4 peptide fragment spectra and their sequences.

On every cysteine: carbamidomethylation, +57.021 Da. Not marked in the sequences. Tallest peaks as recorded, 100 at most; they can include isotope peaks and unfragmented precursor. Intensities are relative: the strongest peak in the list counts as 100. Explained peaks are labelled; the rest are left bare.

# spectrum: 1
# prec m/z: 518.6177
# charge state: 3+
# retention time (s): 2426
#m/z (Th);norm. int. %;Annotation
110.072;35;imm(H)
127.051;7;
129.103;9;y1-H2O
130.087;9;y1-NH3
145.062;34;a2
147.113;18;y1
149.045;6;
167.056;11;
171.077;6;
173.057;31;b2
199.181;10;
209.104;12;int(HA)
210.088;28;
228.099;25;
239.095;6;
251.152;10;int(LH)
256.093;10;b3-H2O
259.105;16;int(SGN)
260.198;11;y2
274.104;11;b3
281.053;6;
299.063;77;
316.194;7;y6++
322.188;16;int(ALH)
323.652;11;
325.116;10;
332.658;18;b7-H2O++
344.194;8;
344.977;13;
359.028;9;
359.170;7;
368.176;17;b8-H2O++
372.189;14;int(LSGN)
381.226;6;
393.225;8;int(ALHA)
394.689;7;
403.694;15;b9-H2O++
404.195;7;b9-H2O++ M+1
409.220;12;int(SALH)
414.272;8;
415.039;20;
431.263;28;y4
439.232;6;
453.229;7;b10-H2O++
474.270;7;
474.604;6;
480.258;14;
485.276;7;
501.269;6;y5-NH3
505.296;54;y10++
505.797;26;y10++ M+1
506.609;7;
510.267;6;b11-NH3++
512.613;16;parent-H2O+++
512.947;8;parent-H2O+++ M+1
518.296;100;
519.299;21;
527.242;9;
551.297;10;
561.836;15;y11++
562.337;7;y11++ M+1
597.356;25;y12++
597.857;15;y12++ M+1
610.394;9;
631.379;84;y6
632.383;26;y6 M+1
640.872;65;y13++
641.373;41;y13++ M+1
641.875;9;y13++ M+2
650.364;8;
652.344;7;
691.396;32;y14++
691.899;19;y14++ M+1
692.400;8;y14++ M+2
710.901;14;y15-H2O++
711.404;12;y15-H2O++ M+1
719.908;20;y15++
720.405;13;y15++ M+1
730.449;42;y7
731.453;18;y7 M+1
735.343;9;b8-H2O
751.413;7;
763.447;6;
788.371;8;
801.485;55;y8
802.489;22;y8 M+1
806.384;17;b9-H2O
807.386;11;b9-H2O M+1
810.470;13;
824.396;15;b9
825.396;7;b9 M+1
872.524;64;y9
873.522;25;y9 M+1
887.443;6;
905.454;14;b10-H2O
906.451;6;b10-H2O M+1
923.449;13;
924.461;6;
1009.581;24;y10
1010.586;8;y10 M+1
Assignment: N(+0.98)GTSALHAAVLSGNIK
Match confidence: very strong
Molecular formula: C66H112N20O23; Calculated mass: 1552.8209 Da; Order not shown by the fragments: L11-S12, G13-N14

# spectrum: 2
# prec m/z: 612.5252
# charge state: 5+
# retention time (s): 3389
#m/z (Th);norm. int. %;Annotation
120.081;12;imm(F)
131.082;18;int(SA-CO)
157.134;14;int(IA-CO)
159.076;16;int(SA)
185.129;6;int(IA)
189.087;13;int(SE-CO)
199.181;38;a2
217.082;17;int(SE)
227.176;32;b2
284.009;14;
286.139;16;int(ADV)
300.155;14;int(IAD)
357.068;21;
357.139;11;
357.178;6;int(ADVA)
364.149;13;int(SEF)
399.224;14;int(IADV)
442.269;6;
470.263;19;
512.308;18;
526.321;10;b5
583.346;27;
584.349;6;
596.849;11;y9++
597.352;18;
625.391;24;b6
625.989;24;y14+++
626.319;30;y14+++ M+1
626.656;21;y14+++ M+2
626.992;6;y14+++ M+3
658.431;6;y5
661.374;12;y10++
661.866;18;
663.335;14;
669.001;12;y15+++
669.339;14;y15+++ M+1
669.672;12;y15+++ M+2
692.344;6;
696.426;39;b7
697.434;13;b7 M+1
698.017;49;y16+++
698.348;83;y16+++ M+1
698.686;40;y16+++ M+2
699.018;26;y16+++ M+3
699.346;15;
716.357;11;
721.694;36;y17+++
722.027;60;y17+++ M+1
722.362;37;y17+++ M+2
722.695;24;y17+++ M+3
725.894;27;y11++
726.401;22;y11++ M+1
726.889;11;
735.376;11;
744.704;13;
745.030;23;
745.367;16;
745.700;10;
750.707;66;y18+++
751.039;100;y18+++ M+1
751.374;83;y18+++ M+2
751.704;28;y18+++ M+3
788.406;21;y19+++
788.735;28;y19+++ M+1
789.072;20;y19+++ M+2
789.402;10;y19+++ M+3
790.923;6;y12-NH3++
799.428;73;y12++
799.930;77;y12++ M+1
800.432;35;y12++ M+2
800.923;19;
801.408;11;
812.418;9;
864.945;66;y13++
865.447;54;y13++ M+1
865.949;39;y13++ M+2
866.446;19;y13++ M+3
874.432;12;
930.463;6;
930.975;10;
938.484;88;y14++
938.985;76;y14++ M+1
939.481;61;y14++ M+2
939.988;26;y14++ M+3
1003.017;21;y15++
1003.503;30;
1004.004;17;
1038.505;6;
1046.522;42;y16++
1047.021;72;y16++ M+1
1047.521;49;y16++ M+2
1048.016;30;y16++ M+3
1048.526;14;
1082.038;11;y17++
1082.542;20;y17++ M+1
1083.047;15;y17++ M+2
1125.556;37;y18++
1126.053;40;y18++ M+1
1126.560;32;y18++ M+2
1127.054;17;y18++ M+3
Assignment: LLIADVAISASEFMFEETRNYVKQRK
Match confidence: very strong
Molecular formula: C137H220N36O41S; Calculated mass: 3057.5957 Da; Order not shown by the fragments: I3-D5, T18-Y21, V22-K26

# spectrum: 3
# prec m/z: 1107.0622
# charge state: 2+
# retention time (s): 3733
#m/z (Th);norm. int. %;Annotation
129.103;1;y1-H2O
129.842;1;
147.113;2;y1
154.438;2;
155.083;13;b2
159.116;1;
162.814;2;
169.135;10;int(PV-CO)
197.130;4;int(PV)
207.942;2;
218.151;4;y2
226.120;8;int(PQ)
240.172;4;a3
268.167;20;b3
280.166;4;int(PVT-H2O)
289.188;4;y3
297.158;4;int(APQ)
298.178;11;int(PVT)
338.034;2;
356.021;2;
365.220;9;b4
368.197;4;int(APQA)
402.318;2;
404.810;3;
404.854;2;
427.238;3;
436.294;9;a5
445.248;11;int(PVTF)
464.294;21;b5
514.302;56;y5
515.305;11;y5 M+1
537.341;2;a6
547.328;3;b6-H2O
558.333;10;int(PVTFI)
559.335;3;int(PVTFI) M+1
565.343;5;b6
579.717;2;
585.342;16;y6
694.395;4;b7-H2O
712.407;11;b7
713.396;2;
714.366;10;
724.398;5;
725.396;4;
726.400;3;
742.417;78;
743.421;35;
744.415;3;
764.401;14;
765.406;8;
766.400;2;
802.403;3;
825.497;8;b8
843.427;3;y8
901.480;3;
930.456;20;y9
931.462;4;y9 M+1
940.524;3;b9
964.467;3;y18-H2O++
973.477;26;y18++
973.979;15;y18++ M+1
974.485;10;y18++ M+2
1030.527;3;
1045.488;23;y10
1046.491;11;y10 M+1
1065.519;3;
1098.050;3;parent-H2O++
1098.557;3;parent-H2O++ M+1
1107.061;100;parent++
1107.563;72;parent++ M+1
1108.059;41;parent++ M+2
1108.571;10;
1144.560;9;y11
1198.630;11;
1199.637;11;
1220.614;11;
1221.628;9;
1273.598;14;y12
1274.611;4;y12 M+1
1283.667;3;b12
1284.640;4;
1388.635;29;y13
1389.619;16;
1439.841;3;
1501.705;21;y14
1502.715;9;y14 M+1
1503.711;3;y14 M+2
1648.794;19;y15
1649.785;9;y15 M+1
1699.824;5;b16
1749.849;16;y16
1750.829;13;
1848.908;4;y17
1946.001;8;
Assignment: PGLPVTFIDEVDSEEAPQAAK
Match confidence: very strong
Molecular formula: C98H153N23O35; Calculated mass: 2212.0899 Da; Order not shown by the fragments: P1-G2, P17-Q18

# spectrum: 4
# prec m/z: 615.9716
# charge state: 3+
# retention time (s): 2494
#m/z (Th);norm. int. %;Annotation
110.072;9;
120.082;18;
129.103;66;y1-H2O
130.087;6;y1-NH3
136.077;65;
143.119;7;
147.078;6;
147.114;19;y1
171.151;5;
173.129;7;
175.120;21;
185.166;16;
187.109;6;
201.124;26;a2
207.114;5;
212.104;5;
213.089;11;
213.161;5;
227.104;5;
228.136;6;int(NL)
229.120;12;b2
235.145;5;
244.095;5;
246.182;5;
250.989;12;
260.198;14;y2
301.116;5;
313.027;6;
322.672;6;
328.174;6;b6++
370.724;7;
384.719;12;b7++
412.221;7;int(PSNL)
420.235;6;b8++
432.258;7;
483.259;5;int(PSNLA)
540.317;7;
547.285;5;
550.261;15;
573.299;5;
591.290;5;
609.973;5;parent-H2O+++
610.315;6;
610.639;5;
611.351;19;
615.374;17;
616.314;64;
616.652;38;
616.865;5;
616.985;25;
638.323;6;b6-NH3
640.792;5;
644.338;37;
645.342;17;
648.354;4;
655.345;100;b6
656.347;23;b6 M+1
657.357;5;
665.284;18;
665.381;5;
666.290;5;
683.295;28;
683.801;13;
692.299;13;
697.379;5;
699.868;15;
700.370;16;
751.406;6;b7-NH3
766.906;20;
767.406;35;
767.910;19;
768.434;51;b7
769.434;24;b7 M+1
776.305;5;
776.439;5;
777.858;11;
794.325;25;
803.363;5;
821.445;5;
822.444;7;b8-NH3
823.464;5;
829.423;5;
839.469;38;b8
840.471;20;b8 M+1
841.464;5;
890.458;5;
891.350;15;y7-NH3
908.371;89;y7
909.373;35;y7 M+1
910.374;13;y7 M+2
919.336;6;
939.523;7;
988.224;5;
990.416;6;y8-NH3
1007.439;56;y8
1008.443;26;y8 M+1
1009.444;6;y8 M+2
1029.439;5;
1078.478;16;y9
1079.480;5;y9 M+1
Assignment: DLKPSNLAVN(+0.98)EDCELK
Match confidence: strong
Molecular formula: C77H128N20O30S; Calculated mass: 1844.8826 Da; Order not shown by the fragments: D1-L2, K3-N6, N10-E14

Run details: The sample material stems from Homo sapiens. Protease for the digest: trypsin. The spectra were recorded with HCD fragmentation.